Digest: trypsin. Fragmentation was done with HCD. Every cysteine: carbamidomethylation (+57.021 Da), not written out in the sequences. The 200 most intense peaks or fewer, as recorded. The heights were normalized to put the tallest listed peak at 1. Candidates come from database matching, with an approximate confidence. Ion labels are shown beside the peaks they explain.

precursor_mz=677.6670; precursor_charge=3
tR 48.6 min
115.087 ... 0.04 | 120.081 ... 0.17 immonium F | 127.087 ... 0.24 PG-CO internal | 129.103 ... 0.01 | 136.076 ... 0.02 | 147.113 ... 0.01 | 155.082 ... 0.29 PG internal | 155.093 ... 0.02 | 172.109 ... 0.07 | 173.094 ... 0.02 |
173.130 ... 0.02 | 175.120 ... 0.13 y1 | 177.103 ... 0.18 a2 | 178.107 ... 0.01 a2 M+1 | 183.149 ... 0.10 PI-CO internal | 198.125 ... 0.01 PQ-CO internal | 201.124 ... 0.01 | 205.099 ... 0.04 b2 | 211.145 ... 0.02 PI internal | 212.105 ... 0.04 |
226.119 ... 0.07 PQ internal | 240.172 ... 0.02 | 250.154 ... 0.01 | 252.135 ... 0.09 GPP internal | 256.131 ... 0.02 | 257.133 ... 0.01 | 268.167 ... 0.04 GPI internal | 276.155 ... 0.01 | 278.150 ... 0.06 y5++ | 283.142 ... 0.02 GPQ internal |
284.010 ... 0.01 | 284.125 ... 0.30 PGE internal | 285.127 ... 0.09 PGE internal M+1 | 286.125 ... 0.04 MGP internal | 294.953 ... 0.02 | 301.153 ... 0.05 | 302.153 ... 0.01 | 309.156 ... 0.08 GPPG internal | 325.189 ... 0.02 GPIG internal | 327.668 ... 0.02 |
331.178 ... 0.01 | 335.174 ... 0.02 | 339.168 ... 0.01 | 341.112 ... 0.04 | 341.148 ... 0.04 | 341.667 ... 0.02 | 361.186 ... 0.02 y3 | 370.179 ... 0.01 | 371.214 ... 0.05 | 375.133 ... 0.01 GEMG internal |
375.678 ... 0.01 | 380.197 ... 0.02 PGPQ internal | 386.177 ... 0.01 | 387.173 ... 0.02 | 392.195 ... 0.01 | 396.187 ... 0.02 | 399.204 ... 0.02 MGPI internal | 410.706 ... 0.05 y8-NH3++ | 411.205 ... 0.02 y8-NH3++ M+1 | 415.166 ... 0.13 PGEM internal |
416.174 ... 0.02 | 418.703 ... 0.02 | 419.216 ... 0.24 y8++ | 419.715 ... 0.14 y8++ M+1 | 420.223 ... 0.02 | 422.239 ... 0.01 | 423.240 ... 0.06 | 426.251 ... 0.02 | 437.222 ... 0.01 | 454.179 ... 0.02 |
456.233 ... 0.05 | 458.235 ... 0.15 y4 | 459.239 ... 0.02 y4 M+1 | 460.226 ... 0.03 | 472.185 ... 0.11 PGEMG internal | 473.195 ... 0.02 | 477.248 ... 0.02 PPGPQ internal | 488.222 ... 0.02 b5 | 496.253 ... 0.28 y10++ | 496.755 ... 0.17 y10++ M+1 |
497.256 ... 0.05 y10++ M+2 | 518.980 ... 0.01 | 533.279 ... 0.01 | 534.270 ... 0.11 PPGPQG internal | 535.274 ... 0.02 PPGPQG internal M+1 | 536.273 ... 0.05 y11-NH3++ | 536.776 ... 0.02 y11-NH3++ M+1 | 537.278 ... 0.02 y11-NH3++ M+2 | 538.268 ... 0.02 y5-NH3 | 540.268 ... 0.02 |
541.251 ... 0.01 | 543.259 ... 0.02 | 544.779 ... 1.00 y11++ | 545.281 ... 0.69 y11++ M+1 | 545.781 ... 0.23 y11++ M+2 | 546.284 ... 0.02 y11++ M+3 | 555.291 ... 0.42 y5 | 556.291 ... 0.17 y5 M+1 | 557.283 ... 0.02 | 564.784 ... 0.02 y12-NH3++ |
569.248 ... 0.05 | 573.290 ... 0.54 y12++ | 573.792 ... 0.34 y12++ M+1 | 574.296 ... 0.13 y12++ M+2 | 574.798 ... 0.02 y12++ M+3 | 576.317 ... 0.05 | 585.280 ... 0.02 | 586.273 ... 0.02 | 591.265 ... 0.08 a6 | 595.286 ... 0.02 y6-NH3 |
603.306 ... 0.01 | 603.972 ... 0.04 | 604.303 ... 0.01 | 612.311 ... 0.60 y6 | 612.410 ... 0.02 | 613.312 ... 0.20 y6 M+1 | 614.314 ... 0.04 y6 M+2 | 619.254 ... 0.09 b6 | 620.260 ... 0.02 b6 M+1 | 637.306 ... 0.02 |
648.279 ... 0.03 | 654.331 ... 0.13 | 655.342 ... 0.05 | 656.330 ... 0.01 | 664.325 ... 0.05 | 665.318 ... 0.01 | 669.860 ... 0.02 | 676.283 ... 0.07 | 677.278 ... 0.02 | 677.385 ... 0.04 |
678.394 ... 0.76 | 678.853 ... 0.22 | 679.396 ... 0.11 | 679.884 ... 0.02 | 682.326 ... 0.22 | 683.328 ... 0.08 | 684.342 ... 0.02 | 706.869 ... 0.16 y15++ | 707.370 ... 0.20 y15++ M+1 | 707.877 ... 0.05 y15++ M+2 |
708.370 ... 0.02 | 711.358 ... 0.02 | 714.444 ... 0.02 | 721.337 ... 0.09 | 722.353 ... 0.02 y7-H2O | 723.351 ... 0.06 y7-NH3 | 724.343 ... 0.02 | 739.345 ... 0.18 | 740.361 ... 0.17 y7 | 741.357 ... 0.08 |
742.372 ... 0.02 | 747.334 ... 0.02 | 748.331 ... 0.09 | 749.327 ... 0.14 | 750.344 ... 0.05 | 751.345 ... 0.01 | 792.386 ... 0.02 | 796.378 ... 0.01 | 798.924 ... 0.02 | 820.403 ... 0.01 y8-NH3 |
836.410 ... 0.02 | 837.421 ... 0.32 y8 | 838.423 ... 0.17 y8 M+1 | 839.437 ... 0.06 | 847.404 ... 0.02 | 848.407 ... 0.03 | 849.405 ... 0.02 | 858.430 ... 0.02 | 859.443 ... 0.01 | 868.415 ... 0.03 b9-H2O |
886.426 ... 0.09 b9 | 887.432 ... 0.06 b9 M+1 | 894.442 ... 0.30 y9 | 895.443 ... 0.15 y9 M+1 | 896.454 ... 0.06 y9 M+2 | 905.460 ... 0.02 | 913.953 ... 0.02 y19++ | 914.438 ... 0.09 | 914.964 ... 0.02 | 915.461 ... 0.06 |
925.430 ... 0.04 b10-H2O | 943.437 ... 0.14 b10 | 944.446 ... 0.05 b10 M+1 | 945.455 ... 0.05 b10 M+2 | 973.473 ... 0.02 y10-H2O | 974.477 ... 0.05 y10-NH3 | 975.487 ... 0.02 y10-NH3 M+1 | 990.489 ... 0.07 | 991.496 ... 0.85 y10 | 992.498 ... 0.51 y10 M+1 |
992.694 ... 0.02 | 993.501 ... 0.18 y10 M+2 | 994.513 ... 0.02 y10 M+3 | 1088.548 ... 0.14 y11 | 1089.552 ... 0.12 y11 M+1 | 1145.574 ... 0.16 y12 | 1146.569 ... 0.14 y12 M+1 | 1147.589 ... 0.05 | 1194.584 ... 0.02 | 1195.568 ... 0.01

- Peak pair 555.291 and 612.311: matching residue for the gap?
  The gap is 57.020, which matches glycine (G), residue mass 57.021.

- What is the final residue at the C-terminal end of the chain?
  Arginine, R.

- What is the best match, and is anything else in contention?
  #1 GFPGEMGPIGPPGPQGPPGER | 99%

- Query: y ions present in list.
  y1, y3, y4, y5, y6, y7, y8, y9, y10, y11, y12, y15 and y19.

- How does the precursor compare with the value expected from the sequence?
  The computed m/z is 677.6633; the error is therefore +5.5 ppm.